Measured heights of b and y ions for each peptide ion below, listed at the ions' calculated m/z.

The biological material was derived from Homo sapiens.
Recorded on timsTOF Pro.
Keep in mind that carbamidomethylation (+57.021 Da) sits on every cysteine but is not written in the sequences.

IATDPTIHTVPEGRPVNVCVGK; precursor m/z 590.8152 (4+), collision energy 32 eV
303.203 43% <y3+>
401.203 61% <b4+>
425.227 68% <b8++>
463.233 71% <y4+>
543.298 50% <y10++>
562.302 39% <y5+>
599.304 45% <b6+>
656.346 92% <y12++>
676.345 27% <y6+>
705.880 68% <y13++>
712.388 13% <b7+>
756.404 79% <y14++>
824.933 100% <y15++>
849.446 62% <b8+>
872.466 63% <y8+>
881.475 70% <y16++>
931.999 70% <y17++>
1038.039 85% <y19++>
1311.684 55% <y12+>

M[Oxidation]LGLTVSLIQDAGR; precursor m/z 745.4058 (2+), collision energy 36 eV
232.140 9% <y2+>
261.127 24% <b2+>
303.178 53% <y3+>
318.148 78% <b3+>
418.204 46% <y4+>
431.232 58% <b4+>
532.280 100% <b5+>
546.263 64% <y5+>
631.348 34% <b6+>
659.347 66% <y6+>
718.380 35% <b7+>
772.431 84% <y7+>
831.464 34% <b8+>
859.463 90% <y8+>
958.532 45% <y9+>
1059.579 55% <y10+>
1172.663 9% <y11+>
1229.685 36% <y12+>

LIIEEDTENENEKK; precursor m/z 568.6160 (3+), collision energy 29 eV
227.175 22% <b2+>
275.208 29% <y2+>
381.193 36% <y6++>
404.250 32% <y3+>
445.714 14% <y7++>
469.302 16% <b4+>
496.238 32% <y8++>
518.293 5% <y4+>
553.752 29% <y9++>
618.273 31% <y10++>
647.336 11% <y5+>
682.794 73% <y11++>
739.336 100% <y12++>
761.379 20% <y6+>
795.878 21% <y13++>
890.421 16% <y7+>
991.469 19% <y8+>
1106.496 23% <y9+>
1235.539 12% <y10+>

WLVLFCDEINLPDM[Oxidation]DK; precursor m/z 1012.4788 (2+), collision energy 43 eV
300.171 67% <b2+>
399.239 62% <b3+>
409.175 29% <y3+>
512.323 61% <b4+>
524.202 20% <y4+>
621.255 100% <y5+>
659.392 50% <b5+>
734.339 49% <y6+>
819.422 23% <b6+>
848.382 31% <y7+>
934.449 48% <b7+>
961.466 29% <y8+>
1063.492 6% <b8+>
1090.509 39% <y9+>
1176.576 38% <b9+>
1205.535 26% <y10+>
1290.619 7% <b10+>
1365.566 14% <y11+>
1403.703 7% <b11+>
1512.635 15% <y12+>
1625.719 8% <y13+>

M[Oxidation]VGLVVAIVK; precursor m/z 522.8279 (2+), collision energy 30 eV
246.181 45% <y2+>
247.111 100% <b2+>
304.133 35% <b3+>
359.265 51% <y3+>
417.217 9% <b4+>
430.302 17% <y4+>
516.285 10% <b5+>
529.371 21% <y5+>
615.353 43% <b6+>
628.439 22% <y6+>
686.391 27% <b7+>
741.523 20% <y7+>
798.545 73% <y8+>
897.613 39% <y9+>

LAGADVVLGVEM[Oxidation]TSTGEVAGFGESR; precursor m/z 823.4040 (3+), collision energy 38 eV
595.283 28% <y5+>
652.305 47% <y6+>
723.342 100% <y7+>
796.456 61% <b9+>
822.410 30% <y8+>

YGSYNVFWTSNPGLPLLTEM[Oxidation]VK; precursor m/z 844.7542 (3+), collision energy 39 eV
393.217 64% <y3+>
473.768 79% <y8++>
607.347 59% <y11++>
623.307 49% <y5+>
684.299 100% <b6+>
736.391 88% <y6+>
849.475 57% <y7+>
946.528 43% <y8+>
1017.446 35% <b8+>
1213.686 79% <y11+>

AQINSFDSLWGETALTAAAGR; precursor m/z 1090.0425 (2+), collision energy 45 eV
232.140 11% <y2+>
303.178 20% <y3+>
313.187 49% <b3+>
374.215 24% <y4+>
427.230 24% <b4+>
445.252 100% <y5+>
514.262 27% <b5+>
546.299 45% <y6+>
659.383 55% <y7+>
661.330 26% <b6+>
730.421 34% <y8+>
776.357 42% <b7+>
831.468 31% <y9+>
863.389 20% <b8+>
960.511 25% <y10+>
976.473 11% <b9+>
1017.532 29% <y11+>
1162.553 25% <b10+>
1203.612 28% <y12+>
1219.574 26% <b11+>
1316.696 34% <y13+>
1348.617 4% <b12+>
1403.728 4% <y14+>
1518.755 24% <y15+>
1520.702 11% <b14+>
1633.786 10% <b15+>

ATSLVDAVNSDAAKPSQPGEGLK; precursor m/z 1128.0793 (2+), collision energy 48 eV
260.124 43% <b3+>
317.218 65% <y3+>
373.208 72% <b4+>
446.261 63% <y4+>
472.277 75% <b5+>
587.304 51% <b6+>
600.335 56% <y6+>
658.341 27% <b7+>
728.394 73% <y7+>
757.409 100% <b8+>
815.426 34% <y8+>
871.452 43% <b9+>
912.479 58% <y9+>
958.484 25% <b10+>
1040.573 44% <y10+>
1073.511 37% <b11+>
1111.611 54% <y11+>
1144.548 43% <b12+>
1182.648 69% <y12+>
1215.585 73% <b13+>
1297.675 21% <y13+>
1498.750 12% <y15+>

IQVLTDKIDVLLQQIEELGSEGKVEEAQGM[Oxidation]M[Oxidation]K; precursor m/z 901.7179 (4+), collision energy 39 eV
242.150 52% <b2+>
341.218 18% <b3+>
454.302 45% <b4+>
498.205 18% <y4+>
513.795 53% <b9++>
563.329 40% <b10++>
619.871 49% <b11++>
670.377 34% <b6+>
676.413 100% <b12++>
697.301 17% <y6+>
728.326 35% <y13++>
740.443 43% <b13++>
756.837 26% <y14++>
798.472 9% <b7+>
813.379 40% <y15++>
826.343 51% <y7+>
861.014 35% <b15++>
877.900 35% <y16++>
911.556 45% <b8+>
942.422 62% <y17++>
955.386 41% <y8+>
998.964 45% <y18++>
1026.583 15% <b9+>
1062.993 7% <y19++>
1125.651 15% <b10+>
1127.022 37% <y20++>
1183.147 50% <b21++>
1183.564 28% <y21++>
1238.735 33% <b11+>
1289.641 47% <y23++>
1347.154 40% <y24++>

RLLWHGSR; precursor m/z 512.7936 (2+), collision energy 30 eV
319.172 48% <y3+>
383.277 20% <b3+>
456.231 100% <y4+>
569.356 70% <b4+>
642.311 57% <y5+>
706.415 45% <b5+>
755.395 96% <y6+>
763.436 58% <b6+>
850.468 39% <b7+>
868.479 70% <y7+>

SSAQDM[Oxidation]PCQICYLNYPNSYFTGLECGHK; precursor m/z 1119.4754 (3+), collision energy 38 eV
341.193 25% <y3+>
374.167 46% <b4+>
489.194 71% <b5+>
630.266 64% <y5+>
636.229 100% <b6+>
743.350 13% <y6+>
755.343 68% <y13++>
800.372 78% <y7+>
836.875 55% <y14++>
893.313 53% <b8+>
893.896 57% <y15++>
901.420 45% <y8+>
1021.371 80% <b9+>
1048.488 25% <y9+>
1111.985 39% <y18++>
1168.527 75% <y19++>
1294.486 54% <b11+>
1361.098 54% <y22++>
1412.626 32% <y12+>
1457.549 60% <b12+>

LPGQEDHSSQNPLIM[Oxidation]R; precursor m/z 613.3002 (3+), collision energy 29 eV
389.180 70% <b7++>
435.238 44% <y3+>
540.241 78% <b10++>
548.323 9% <y4+>
597.263 65% <b11++>
640.294 24% <b6+>
645.375 46% <y5+>
645.789 65% <b12++>
759.418 37% <y6+>
777.353 26% <b7+>
785.868 100% <y13++>
814.378 26% <y14++>
862.905 31% <y15++>
974.509 52% <y8+>